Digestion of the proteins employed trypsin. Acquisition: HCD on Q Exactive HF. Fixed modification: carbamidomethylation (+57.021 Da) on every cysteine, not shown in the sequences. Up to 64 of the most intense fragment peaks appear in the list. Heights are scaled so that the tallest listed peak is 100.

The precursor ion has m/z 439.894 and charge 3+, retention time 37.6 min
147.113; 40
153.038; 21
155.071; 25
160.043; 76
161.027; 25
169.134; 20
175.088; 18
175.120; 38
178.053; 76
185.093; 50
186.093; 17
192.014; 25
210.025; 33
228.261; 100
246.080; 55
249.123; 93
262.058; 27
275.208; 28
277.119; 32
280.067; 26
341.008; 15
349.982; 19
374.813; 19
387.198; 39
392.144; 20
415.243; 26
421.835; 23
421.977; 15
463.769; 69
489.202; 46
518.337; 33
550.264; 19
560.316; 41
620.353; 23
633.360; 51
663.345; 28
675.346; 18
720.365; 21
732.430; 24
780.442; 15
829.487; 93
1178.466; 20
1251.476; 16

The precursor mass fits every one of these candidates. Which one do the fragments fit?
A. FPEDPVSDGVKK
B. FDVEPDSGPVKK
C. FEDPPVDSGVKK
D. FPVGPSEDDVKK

Answer: C

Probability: 99%
Annotation:
y1	147.113
y2	275.208
y5	518.337
y6	633.360
y7	732.430
y8	829.487
y8++	415.243
y9++	463.769
b2	277.119
b3	392.144
b4	489.202
a2	249.123